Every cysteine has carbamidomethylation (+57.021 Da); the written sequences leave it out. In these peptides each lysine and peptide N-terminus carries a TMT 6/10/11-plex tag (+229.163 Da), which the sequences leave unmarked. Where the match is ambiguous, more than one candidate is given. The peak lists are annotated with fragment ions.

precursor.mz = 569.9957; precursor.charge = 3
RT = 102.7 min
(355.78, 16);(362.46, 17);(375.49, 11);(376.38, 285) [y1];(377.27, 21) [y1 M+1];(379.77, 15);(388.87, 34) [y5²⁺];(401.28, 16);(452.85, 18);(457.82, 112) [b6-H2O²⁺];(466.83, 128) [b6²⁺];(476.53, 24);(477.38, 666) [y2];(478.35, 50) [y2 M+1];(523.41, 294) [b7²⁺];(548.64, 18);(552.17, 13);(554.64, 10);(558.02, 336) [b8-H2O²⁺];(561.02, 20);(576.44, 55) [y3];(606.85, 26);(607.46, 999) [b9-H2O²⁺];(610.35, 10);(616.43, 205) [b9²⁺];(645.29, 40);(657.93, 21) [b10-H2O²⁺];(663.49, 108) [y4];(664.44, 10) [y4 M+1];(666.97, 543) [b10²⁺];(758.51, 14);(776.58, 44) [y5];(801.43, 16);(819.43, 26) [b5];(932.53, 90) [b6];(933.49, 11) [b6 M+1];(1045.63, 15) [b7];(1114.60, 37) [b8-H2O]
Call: DVQCSIISVTK [very high]
Intensity explained: 94%; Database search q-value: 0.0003; Observed mass: 1706.965 Da; Stretches of unproven order: D1-S5

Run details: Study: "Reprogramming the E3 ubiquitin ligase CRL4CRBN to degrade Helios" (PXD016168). Sample organism: Homo sapiens. Sample conditions: run type: fraction series; strain: Jurkat; material: cells; health: T-cell acute lymphoblastic leukemia cell line; time: 4 hours; tmt channels: vehicle (DMSO) x3, ALV1 1 µM, ALV2 1 µM; fraction: 7. Protein digestion was performed with trypsin. How were the spectra acquired? On Orbitrap Fusion Lumos, using CID. Fragments were measured at unit resolution, so match them within 0.5 m/z.